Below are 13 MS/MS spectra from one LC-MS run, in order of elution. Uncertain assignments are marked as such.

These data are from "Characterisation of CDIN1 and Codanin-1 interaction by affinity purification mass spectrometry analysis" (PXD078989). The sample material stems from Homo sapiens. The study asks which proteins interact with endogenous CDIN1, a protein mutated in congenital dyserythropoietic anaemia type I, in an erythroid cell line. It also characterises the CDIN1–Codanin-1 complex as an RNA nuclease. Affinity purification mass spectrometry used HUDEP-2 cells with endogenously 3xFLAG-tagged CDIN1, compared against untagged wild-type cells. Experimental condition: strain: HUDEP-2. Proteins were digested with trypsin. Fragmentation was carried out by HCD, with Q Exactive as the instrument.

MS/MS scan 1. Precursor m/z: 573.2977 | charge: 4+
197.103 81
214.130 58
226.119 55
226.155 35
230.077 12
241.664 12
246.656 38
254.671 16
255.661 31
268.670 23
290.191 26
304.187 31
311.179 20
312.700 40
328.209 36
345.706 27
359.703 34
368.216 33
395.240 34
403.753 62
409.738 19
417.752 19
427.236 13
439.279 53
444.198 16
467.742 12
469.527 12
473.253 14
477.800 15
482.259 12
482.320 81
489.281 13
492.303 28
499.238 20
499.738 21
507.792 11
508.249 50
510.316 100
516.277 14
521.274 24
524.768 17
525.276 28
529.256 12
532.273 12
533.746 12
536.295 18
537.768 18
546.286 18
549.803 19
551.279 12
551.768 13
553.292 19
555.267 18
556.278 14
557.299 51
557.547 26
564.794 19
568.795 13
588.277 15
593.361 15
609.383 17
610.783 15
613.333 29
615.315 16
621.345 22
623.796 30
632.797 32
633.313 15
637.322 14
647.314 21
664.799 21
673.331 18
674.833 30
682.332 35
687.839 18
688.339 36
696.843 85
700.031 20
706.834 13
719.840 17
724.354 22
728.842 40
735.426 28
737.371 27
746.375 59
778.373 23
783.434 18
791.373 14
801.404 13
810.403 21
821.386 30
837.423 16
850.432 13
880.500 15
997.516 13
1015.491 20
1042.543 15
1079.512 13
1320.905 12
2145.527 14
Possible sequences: {"GRPKAPQVYTIPPPKEQM[+15.9949]AK plus a calcium ion in place of two protons (+37.947 Da), site not determined": 0.40}
Neutral mass: 2289.162 Da
Marked peaks: 510.316 = b5+ | 696.843 = y12-CH4SO++ | 482.320 = a5+ | 197.103 = b2-NH3+ | 746.375 = y13-CH4SO++ | 214.130 = b2+ | 439.279 = b4+ | 557.299 = precursor-CH4SO++++ | 728.842 = y12++ | 246.656 = b5-H2O++ | 359.703 = b7-NH3++ | 368.216 = b7++ | 255.661 = b5++ | 304.187 = b6++ | 821.386 = y7-CH4SO+ | 492.303 = b5-H2O+ | 735.426 = b7+ | 557.547 = precursor-CH4SO++++ isotope | 778.373 = y13++ | 647.314 = y11++ | 1015.491 = y9-CH4SO+ | 311.179 = b3+ | 417.752 = b8++ | 549.803 = b10++ | 719.840 = y12-H2O++ | 615.315 = y11-CH4SO++ | 588.277 = y10-NH3++ | 568.795 = precursor-H2O++++

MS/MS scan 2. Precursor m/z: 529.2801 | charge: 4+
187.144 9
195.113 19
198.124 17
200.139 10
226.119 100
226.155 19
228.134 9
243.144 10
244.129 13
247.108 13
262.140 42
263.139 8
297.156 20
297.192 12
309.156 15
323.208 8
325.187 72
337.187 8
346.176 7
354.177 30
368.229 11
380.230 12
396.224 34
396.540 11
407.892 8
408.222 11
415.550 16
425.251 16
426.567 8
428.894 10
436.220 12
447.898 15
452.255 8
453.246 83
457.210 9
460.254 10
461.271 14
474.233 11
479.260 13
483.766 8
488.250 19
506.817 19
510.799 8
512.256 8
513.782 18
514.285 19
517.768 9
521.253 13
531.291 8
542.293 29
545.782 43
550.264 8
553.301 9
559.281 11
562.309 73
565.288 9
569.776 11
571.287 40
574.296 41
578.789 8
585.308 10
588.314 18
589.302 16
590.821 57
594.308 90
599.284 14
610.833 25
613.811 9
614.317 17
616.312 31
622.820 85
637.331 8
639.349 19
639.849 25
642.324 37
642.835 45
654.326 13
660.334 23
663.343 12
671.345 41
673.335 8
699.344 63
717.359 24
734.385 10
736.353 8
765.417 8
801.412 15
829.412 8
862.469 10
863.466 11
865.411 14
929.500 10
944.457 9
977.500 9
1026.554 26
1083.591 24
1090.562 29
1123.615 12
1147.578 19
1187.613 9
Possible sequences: {"[+57.0215]-APQVYTIPPPKEQM[+15.9949]AKDK": 0.50}
Neutral mass: 2113.091 Da
Marked peaks: 226.119 = b2+ | 594.308 = y10++ | 453.246 = b4+ | 562.309 = y10-CH4SO++ | 325.187 = int(PQV) | 699.344 = b6-H2O+ | 642.835 = y11++ | 545.782 = y9++ | 262.140 = y2+ | 616.312 = b5+ | 354.177 = b3+ | 1090.562 = y9+ | 1026.554 = y9-CH4SO+ | 610.833 = y11-CH4SO++ | 717.359 = b6+ | 488.250 = y8-H2O++ | 514.285 = y9-CH4SO++ isotope | 588.314 = a5+ | 513.782 = y9-CH4SO++ | 198.124 = a2+ | 589.302 = int(PQVYT) | 425.251 = a4+ | 801.412 = y7-CH4SO+ | 461.271 = y4+ | 599.284 = b5-NH3+ | 865.411 = y7+ | 244.129 = y2-H2O+ | 436.220 = b4-NH3+ | 1123.615 = y10-CH4SO+ | 396.540 = y10+++ | 585.308 = y10-H2O++ | 428.894 = y11+++ | 929.500 = y8-CH4SO+ | 1187.613 = y10+ | 323.208 = int(PPK)

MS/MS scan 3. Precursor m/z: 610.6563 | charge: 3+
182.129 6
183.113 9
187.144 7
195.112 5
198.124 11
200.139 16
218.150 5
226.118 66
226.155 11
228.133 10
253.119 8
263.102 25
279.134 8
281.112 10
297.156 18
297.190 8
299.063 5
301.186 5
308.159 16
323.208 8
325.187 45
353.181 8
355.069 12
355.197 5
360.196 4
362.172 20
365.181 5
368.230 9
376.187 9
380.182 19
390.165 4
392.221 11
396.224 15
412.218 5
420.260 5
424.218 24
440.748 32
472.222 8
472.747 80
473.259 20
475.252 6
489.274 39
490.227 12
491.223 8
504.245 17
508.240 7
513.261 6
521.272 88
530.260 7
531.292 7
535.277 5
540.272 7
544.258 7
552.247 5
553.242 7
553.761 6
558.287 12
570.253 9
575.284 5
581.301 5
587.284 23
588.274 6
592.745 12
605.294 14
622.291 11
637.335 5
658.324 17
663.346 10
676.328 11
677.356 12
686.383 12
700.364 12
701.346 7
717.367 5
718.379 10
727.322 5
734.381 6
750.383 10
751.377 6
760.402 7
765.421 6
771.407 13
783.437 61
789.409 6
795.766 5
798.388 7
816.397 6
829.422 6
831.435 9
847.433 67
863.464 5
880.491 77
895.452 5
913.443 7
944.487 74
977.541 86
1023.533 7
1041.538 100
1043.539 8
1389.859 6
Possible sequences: no peptide assigned
Neutral mass: 1828.947 Da

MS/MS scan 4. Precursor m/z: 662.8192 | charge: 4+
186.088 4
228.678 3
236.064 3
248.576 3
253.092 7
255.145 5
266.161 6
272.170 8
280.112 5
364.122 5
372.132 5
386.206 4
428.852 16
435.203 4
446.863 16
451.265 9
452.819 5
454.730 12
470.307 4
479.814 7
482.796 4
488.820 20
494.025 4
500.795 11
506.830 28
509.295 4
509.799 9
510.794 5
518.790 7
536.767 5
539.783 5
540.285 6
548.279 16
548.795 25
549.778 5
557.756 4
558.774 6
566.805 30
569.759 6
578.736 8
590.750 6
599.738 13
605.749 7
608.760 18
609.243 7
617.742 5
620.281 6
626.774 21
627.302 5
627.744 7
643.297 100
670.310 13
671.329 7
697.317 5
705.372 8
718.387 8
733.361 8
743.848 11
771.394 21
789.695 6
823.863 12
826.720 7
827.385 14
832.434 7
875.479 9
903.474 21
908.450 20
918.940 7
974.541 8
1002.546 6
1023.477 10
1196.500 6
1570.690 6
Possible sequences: {"AVLYRN[+0.9840]GQVC[+57.0215]FSTQDHKPC[+57.0215]NPR": 0.95}
Precursor error: +3.5 ppm; Intensity explained: 39%; Bond coverage: 11 of 21; Neutral mass: 2647.248 Da
Marked peaks: 643.297 = y5+ | 771.394 = y6+ | 903.474 = b8+ | 908.450 = y7+ | 548.279 = int(LYRN[+0.9840]) | 670.310 = y11++ | 823.863 = y13++ | 454.730 = y7++ | 743.848 = y12++ | 1023.477 = y8+ | 875.479 = a8+ | 974.541 = a9+ | 272.170 = y2+ | 718.387 = b6+ | 826.720 = y20+++ | 1002.546 = b9+ | 372.132 = int(PC[+57.0215]N) | 255.145 = y2-NH3+ | 386.206 = y6++

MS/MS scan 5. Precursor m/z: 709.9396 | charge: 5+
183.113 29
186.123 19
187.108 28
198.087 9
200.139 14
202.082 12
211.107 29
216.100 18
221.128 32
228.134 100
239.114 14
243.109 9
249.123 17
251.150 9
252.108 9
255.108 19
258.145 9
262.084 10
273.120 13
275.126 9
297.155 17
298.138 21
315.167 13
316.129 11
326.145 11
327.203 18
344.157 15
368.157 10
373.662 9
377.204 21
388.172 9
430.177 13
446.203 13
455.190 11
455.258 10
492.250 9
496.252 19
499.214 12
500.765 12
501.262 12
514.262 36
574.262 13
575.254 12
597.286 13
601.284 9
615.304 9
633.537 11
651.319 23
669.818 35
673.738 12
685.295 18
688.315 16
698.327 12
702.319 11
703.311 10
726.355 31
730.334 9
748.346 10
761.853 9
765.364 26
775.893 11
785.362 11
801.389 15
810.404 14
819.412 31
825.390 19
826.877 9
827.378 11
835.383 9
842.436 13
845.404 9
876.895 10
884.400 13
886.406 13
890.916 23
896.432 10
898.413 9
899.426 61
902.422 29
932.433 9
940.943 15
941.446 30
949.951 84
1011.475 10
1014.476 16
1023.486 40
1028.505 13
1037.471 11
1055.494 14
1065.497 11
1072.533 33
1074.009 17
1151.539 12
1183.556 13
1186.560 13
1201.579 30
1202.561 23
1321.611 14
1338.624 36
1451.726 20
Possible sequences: {"LNVQK[+58.0055]SNWEAGNTFTC[+57.0215]SVLHEGLHNHHTEK": 0.70}
Neutral mass: 3544.662 Da
Marked peaks: 228.134 = b2+ | 949.951 = y16++ | 899.426 = y15++ | 1023.486 = y17++ | 1338.624 = y11+ | 514.262 = y4+ | 669.818 = y11++ | 1072.533 = y9+ | 726.355 = y12++ | 819.412 = y14++ | 941.446 = y16-NH3++ | 1201.579 = y10+ | 902.422 = y7+ | 211.107 = b2-NH3+ | 187.108 = int(SV) | 765.364 = y6+ | 890.916 = y15-NH3++ | 651.319 = y5+ | 377.204 = y3+ | 1451.726 = y12+ | 255.108 = int(GNT-H2O) | 496.252 = y4-H2O+ | 825.390 = b21+++ | 327.203 = b3+ | 216.100 = int(NT) | 1074.009 = y18++ | 249.123 = y4-NH3++ | 1014.476 = y17-H2O++ | 940.943 = y16-H2O++ | 344.157 = int(AGNT) | 1055.494 = y9-NH3+ | 200.139 = a2+ | 239.114 = int(HT) | 810.404 = y14-H2O++ | 1321.611 = y11-NH3+ | 273.120 = int(GNT) | 1028.505 = b8+ | 315.167 = int(QK[+58.0055]) | 1183.556 = y10-H2O+ | 574.262 = int(K[+58.0055]SNW) | 842.436 = b7+ | 202.082 = int(SN) | 1065.497 = y18-NH3++ | 775.893 = y13++ | 316.129 = int(WE) | 368.157 = int(HTE) | 455.258 = b4+ | 748.346 = y6-NH3+ | 262.084 = int(TC[+57.0215]) | 1011.475 = b26+++ | 275.126 = int(HH) | 198.087 = int(NT-H2O) | 252.108 = int(HN) | 601.284 = y10++ | 251.150 = int(LH) | 258.145 = y2-H2O+ | 243.109 = int(AGN)

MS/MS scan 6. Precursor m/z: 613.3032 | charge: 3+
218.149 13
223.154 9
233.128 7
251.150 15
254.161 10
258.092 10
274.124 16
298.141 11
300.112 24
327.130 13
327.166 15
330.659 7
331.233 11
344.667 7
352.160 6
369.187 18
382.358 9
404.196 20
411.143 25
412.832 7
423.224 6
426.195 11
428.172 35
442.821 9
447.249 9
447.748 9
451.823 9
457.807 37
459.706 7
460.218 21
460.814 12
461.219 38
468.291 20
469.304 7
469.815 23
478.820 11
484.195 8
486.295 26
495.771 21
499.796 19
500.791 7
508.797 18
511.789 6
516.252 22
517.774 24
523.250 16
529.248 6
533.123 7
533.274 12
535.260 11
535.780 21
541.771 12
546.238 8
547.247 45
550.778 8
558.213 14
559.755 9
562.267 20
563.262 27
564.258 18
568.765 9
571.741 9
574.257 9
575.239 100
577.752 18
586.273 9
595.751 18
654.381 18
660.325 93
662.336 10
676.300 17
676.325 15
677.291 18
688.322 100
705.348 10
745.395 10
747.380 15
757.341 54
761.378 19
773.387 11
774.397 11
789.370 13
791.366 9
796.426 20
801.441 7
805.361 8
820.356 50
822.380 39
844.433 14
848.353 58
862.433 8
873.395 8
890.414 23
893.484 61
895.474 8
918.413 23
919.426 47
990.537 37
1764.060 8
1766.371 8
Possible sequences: {"C[+57.0215]RQ[-17.0265]FLC[+57.0215]PPAEQHLAK": 0.75}
Neutral mass: 1836.888 Da
Marked peaks: 688.322 = b5+ | 575.239 = b4+ | 660.325 = a5+ | 893.484 = y8+ | 848.353 = b6+ | 820.356 = a6+ | 547.247 = a4+ | 990.537 = y9+ | 428.172 = b3+ | 411.143 = b3-NH3+ | 300.112 = b2-NH3+ | 495.771 = y9++ | 796.426 = y7+ | 468.291 = y4+ | 761.378 = y13++ | 677.291 = b11-NH3++ | 523.250 = int(PPAEQ) | 558.213 = b4-NH3+ | 218.149 = y2+ | 426.195 = int(PAEQ) | 331.233 = y3+ | 298.141 = int(PAE) | 447.748 = y8++ isotope | 447.249 = y8++ | 344.667 = b5++

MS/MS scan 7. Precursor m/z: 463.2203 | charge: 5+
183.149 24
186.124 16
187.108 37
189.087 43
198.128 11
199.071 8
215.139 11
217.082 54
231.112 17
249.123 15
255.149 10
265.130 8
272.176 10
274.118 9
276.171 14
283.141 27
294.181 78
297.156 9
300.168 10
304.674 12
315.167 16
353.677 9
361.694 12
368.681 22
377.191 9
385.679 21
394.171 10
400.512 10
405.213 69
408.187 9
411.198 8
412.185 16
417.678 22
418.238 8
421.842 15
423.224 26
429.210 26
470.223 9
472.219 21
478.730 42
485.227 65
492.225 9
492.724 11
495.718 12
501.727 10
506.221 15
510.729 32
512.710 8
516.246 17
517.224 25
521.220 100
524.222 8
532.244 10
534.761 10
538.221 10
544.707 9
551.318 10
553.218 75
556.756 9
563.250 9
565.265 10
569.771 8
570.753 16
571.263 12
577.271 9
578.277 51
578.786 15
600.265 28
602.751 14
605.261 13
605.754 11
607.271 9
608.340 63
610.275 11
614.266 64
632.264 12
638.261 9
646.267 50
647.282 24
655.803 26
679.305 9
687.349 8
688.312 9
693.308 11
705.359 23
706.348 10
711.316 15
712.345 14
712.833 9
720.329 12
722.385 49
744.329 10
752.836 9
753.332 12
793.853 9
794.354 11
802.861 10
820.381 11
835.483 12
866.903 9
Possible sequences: {"SVSELPIM[+15.9949]HQDWLNGKEFK and a calcium ion in place of two protons (+37.947 Da), position not fixed by the fragments": 0.85}
Neutral mass: 2311.065 Da
Marked peaks: 294.181 = y2+ | 405.213 = y3-H2O+ | 608.340 = y5+ | 646.267 = b11++ | 722.385 = y6+ | 187.108 = b2+ | 429.210 = int(NGKE) | 423.224 = y3+ | 705.359 = y6-NH3+ | 315.167 = int(GKE) | 711.316 = y11-H2O++ | 276.171 = y2-H2O+ | 720.329 = y11++ | 361.694 = y6++ | 304.674 = y5++ | 551.318 = y4+ | 300.168 = int(NGK) | 297.156 = int(GKE-H2O) | 418.238 = y7++

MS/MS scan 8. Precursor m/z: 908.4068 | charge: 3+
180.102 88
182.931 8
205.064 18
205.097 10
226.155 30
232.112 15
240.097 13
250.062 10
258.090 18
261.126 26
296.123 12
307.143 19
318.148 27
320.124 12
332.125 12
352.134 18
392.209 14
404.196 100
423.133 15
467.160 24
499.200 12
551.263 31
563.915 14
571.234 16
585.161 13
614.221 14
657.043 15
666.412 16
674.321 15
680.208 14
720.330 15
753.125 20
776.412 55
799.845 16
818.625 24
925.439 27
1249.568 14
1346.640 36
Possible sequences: {"IM[+15.9949]GFDFC[+57.0215]VSSTNPSEQEPKFPC[+57.0215]K selected as M+2": 0.85}
Intensity explained: 44%; Bond coverage: 7 of 22; Neutral mass: 2722.199 Da (M+2 peak)
Marked peaks: 404.196 = y3+ | 776.412 = y6+ | 1346.640 = y11+ | 551.263 = y4+ | 318.148 = b3+ | 261.126 = b2+ | 467.160 = int(M[+15.9949]GFD) | 307.143 = y2+ | 352.134 = int(M[+15.9949]GF) | 571.234 = int(PSEQE) | 423.133 = int(DFC[+57.0215]) | 320.124 = int(GFD)

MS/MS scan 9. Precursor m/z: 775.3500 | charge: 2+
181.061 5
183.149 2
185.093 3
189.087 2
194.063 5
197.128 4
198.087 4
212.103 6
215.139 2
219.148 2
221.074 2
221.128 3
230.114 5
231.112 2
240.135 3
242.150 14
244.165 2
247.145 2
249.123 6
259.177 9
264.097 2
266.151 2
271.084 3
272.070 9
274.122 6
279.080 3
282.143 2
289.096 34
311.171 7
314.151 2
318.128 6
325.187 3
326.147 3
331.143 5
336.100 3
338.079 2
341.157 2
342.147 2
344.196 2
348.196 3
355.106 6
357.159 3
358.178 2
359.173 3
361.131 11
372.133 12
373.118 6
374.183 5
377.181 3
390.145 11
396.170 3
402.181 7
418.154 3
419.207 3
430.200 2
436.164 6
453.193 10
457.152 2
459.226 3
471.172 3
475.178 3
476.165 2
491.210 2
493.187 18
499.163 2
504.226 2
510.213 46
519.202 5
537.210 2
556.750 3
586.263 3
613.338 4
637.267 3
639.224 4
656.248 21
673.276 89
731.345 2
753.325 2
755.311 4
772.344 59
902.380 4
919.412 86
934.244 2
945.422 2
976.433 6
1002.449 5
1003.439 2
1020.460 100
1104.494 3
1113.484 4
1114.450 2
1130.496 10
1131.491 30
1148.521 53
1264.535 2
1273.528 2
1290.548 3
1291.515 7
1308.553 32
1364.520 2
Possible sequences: none found
Neutral mass: 1548.685 Da

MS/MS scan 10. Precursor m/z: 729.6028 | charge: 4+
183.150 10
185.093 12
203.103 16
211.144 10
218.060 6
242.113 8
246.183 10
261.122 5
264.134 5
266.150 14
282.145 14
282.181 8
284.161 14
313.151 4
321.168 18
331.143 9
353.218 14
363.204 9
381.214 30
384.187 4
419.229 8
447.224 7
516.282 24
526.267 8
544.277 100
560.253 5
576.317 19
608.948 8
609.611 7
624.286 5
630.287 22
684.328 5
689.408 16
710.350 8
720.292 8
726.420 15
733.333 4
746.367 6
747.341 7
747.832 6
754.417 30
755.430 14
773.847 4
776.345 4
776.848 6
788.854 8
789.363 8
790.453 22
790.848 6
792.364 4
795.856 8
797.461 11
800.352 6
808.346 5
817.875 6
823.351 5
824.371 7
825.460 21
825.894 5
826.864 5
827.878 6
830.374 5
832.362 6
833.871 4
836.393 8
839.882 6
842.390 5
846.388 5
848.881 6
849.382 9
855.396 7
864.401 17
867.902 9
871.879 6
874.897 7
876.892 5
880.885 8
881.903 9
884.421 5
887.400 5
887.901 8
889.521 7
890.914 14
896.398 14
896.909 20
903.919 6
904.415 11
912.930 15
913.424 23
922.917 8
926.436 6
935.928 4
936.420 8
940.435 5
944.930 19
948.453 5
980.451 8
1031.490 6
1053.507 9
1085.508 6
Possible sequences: {"TTPPSVYPLAPGC[+57.0215]GDT[+79.9663]TGSSVTLGC[+57.0215]LVK": 0.30, "TTPPSVYPLAPGC[+57.0215]GDTT[+79.9663]GSSVTLGC[+57.0215]LVK": 0.25, "TTPPSVYPLAPGC[+57.0215]GDTTGS[+79.9663]SVTLGC[+57.0215]LVK": 0.10, "TTPPSVYPLAPGC[+57.0215]GDTTGSS[+79.9663]VTLGC[+57.0215]LVK": 0.10}
Neutral mass: 2914.382 Da
Marked peaks for the first candidate: 790.453 = y7+ | 576.317 = y5+ | 944.930 = y18++ | 203.103 = b2+ | 689.408 = y6+ | 896.398 = y17++ | 282.145 = b3-H2O+ | 185.093 = b2-H2O+ | 246.183 = y2+ | 887.901 = y17-H2O++ isotope | 980.451 = y19++ | 936.420 = y18-NH3++ | 710.350 = y14-H3PO4++ | 889.521 = y8+ | 746.367 = b7+ | 1085.508 = y21++ | 887.400 = y17-H2O++ | 935.928 = y18-H2O++

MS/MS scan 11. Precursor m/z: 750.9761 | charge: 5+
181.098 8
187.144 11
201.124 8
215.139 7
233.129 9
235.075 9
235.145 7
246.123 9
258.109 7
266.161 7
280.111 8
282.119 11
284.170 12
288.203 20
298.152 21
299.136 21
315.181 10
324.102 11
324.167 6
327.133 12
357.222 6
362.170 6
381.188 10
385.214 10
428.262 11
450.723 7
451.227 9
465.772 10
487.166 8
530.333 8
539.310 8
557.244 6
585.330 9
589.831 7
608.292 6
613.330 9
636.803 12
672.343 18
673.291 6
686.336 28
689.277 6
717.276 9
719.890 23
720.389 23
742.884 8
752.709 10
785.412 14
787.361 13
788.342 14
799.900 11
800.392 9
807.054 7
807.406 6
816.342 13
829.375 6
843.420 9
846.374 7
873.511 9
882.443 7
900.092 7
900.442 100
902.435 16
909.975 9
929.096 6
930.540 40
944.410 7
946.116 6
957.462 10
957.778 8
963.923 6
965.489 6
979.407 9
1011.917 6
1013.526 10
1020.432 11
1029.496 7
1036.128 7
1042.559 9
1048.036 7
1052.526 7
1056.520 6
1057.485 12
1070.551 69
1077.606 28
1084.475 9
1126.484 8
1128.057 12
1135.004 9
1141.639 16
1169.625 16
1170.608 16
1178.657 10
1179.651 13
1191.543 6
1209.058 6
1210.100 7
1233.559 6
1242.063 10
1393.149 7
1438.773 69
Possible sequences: no reliable match
Neutral mass: 3749.844 Da

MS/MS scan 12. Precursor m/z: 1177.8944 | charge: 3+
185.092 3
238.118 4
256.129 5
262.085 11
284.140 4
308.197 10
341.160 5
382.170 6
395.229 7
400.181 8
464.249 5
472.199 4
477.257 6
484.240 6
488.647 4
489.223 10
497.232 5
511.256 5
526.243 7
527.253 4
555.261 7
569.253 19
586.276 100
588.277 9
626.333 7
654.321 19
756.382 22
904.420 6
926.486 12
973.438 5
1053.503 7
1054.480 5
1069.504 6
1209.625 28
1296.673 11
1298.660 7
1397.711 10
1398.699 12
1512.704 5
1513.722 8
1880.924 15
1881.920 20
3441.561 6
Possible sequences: {"TC[+57.0215]FTSPPISC[+57.0215]VPSSQPSALDTSPWGLGLPPGC[+57.0215]R selected as M+2": 0.90}
Intensity explained: 74%; Bond coverage: 11 of 32; Neutral mass: 3530.661 Da (M+2 peak)
Marked peaks: 586.276 = y5+ | 1209.625 = y11+ | 756.382 = y7+ | 1881.920 = y18+ isotope | 569.253 = y5-NH3+ | 1880.924 = y18+ | 926.486 = y9+ | 262.085 = b2+ | 1296.673 = y12+ | 1397.711 = y13+ | 489.223 = y4+ | 308.197 = int(PPI) | 400.181 = int(PSSQ) | 395.229 = int(SPPI) | 555.261 = int(PPISC[+57.0215]) | 484.240 = int(PSALD) | 904.420 = b8+ | 1512.704 = y14+ | 256.129 = int(PSA) | 341.160 = int(PWG) | 973.438 = b9-H2O+ | 497.232 = int(PSSQP) | 472.199 = y4-NH3+ | 284.140 = int(PW) | 238.118 = int(PSA-H2O) | 185.092 = int(SP)

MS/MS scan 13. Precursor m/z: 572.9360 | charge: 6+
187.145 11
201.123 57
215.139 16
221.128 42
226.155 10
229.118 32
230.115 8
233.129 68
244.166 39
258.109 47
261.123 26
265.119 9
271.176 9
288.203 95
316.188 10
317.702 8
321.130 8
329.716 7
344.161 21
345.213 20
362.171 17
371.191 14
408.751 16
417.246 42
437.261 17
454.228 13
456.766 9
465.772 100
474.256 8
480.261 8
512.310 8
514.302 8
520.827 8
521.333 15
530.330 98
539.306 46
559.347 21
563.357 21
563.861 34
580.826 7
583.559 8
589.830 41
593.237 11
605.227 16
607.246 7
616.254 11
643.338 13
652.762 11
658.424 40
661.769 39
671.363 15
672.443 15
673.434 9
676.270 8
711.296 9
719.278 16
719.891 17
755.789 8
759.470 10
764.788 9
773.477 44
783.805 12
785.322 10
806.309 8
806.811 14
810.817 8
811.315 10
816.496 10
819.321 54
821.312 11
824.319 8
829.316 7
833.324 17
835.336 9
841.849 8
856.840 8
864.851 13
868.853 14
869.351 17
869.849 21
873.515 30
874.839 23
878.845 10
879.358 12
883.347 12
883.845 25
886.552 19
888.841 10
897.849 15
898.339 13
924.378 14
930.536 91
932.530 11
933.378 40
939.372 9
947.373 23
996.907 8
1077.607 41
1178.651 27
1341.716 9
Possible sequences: not identified
Neutral mass: 3431.572 Da